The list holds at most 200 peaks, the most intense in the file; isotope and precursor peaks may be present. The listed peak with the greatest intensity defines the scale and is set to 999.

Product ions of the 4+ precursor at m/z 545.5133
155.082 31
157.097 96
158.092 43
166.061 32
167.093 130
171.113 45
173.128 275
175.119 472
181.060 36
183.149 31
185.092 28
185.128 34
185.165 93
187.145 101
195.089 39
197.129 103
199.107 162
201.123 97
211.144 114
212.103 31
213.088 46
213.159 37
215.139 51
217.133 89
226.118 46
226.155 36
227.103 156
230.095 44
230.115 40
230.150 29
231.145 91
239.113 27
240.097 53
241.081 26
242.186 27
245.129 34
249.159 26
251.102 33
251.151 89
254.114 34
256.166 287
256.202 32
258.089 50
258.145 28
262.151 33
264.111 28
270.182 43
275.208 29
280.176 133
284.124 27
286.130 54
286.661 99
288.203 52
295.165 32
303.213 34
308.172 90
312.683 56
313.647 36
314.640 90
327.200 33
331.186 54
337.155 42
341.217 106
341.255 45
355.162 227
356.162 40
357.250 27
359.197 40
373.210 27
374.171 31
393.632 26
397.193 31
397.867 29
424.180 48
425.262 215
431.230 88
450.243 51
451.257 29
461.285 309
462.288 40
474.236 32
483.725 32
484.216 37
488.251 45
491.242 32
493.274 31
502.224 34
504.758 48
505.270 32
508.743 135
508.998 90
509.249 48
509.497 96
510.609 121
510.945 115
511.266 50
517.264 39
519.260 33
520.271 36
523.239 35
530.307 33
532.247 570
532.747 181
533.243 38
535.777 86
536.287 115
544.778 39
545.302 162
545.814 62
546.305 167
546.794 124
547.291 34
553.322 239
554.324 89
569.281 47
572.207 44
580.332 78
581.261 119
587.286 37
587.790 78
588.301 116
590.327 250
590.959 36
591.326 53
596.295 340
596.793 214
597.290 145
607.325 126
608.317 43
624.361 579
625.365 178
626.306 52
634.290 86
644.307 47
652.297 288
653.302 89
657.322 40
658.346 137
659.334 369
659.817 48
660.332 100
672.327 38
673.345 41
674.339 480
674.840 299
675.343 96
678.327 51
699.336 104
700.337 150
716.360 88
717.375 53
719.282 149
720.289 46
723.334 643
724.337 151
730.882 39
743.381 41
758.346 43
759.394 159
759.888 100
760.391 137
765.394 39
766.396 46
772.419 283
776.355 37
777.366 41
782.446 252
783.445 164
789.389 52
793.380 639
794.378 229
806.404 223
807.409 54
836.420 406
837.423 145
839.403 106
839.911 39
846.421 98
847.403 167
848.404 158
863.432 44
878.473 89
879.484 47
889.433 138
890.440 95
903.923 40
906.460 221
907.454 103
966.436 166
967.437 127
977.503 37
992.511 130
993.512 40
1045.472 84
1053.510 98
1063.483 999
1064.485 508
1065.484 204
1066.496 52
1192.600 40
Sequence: FPEQC(+57.02)GIGVKPC(+57.02)SEEGTKR
Probability: 99%
Mods: carbamidomethylation on C5 and carbamidomethylation on C12
Molecular formula: C91H147N27O31S2
Mass error: +2.0 ppm
Bonds covered: 15 of 18
Measured neutral mass: 2178.024 Da
Stretches of unproven order: G8-V9, S13-E14, G16-T17
Matched peaks: 158.092 = y1-NH3 | 175.119 = y1 | 217.133 = a2 | 231.145 = y4 2+ | 245.129 = b2 | 270.182 = int(IGV) | 286.661 = y5-H2O 2+ | 303.213 = y2 | 355.162 = y9 3+ | 374.171 = b3 | 397.867 = y10 3+ | 461.285 = y4 | 462.288 = y4 isotope | 474.236 = a4 | 483.725 = y8 2+ | 484.216 = b4-H2O | 502.224 = b4 | 508.743 = y18 4+ | 508.998 = y18 4+ isotope | 509.249 = y18 4+ 2nd isotope | 509.497 = y18 4+ 3rd isotope | 523.239 = y9-H2O 2+ | 532.247 = y9 2+ | 532.747 = y9 2+ isotope | 587.286 = y10-H2O 2+ | 590.327 = y5 | 591.326 = y5 isotope | 596.295 = y10 2+ | 596.793 = y10 2+ isotope | 597.290 = y10 2+ 2nd isotope | 674.339 = y12 2+ | 674.840 = y12 2+ isotope | 675.343 = y12 2+ 2nd isotope | 719.282 = b6 | 720.289 = b6 isotope | 730.882 = y13 2+ | 759.394 = y14 2+ | 759.888 = y14 2+ isotope | 760.391 = y14 2+ 2nd isotope | 806.404 = y7 | 807.409 = y7 isotope | 839.403 = y15 2+ | 839.911 = y15 2+ isotope | 966.436 = y8 | 967.437 = y8 isotope | 1045.472 = y9-H2O | 1063.483 = y9 | 1064.485 = y9 isotope | 1065.484 = y9 2nd isotope | 1066.496 = y9 3rd isotope

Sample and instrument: Cleavage enzyme: trypsin. Spectra were acquired by HCD fragmentation; the instrument was Q Exactive HF.